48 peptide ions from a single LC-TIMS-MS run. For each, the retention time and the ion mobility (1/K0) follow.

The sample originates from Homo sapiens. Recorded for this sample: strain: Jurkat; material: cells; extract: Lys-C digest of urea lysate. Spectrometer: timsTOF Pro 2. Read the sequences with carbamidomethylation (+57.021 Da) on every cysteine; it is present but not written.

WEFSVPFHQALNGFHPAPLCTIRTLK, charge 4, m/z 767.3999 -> 1/K0 1.010, RT 41.8 min
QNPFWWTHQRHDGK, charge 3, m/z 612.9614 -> 1/K0 0.810, RT 25.9 min
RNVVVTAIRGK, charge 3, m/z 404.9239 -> 1/K0 0.725, RT 18.8 min
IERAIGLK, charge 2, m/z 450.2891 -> 1/K0 0.793, RT 19.6 min
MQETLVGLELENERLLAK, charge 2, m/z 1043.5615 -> 1/K0 1.270, RT 39.3 min
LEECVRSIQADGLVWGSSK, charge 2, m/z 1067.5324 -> 1/K0 1.185, RT 33.3 min
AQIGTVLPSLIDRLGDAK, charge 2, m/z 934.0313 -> 1/K0 1.180, RT 42.4 min
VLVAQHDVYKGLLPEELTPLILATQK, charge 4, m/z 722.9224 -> 1/K0 0.954, RT 44.6 min
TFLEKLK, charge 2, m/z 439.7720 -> 1/K0 0.786, RT 25.2 min
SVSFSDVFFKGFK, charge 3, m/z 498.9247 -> 1/K0 0.771, RT 41.6 min
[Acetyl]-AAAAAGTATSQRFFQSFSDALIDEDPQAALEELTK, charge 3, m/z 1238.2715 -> 1/K0 1.227, RT 57.0 min
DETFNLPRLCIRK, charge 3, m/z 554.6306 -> 1/K0 0.799, RT 32.4 min
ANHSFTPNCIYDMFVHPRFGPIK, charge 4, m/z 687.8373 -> 1/K0 0.909, RT 41.1 min
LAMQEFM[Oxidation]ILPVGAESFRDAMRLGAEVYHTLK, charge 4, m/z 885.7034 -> 1/K0 1.083, RT 52.3 min
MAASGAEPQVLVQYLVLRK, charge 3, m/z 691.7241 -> 1/K0 0.917, RT 42.5 min
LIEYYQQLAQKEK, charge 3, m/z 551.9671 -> 1/K0 0.839, RT 28.8 min
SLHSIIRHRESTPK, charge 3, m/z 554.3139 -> 1/K0 0.789, RT 14.3 min
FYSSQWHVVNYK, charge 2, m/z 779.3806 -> 1/K0 1.037, RT 29.1 min
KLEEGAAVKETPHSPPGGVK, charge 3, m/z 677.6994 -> 1/K0 0.910, RT 18.3 min
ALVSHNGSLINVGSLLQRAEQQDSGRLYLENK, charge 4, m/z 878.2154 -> 1/K0 1.063, RT 39.1 min
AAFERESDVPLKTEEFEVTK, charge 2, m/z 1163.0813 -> 1/K0 1.231, RT 29.4 min
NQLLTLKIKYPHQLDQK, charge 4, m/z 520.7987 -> 1/K0 0.790, RT 29.6 min
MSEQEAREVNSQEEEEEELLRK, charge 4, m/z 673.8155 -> 1/K0 0.895, RT 27.3 min
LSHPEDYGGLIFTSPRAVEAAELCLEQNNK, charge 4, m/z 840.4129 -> 1/K0 1.059, RT 41.1 min
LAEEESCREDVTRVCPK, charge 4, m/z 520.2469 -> 1/K0 0.841, RT 20.1 min
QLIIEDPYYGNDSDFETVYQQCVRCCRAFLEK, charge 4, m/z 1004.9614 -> 1/K0 1.060, RT 41.5 min
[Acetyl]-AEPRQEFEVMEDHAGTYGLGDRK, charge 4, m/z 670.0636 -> 1/K0 0.920, RT 32.5 min
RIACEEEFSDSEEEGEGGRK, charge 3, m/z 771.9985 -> 1/K0 0.954, RT 20.1 min
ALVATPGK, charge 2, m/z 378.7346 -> 1/K0 0.720, RT 19.7 min
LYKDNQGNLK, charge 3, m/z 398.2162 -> 1/K0 0.712, RT 15.3 min
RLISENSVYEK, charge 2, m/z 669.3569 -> 1/K0 0.958, RT 21.5 min
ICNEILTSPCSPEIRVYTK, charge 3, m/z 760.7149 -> 1/K0 0.951, RT 32.3 min
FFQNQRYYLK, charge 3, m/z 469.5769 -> 1/K0 0.753, RT 26.9 min
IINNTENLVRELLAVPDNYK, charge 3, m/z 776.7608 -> 1/K0 0.992, RT 46.2 min
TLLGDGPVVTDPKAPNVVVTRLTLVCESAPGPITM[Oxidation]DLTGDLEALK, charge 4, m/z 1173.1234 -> 1/K0 1.020, RT 47.8 min
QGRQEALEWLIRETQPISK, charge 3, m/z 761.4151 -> 1/K0 0.994, RT 37.9 min
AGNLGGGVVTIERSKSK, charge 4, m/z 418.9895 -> 1/K0 0.731, RT 21.4 min
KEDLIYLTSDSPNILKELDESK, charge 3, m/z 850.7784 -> 1/K0 0.948, RT 40.0 min
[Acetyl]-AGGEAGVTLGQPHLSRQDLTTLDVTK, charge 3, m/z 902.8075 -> 1/K0 1.025, RT 34.9 min
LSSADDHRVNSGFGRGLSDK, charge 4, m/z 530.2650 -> 1/K0 0.825, RT 20.3 min
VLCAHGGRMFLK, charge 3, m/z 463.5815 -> 1/K0 0.780, RT 23.1 min
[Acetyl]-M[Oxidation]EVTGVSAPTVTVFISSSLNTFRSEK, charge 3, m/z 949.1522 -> 1/K0 1.181, RT 51.3 min
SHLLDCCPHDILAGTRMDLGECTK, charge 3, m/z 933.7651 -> 1/K0 1.097, RT 32.5 min
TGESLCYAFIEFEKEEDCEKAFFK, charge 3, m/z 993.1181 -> 1/K0 1.130, RT 43.6 min
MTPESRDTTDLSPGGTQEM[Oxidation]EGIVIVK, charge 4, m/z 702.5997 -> 1/K0 0.942, RT 31.7 min
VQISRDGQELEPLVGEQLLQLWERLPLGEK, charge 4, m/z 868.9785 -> 1/K0 1.040, RT 53.1 min
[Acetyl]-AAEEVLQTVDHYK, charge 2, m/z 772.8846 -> 1/K0 1.047, RT 41.7 min
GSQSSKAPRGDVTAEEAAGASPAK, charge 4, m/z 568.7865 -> 1/K0 0.855, RT 17.6 min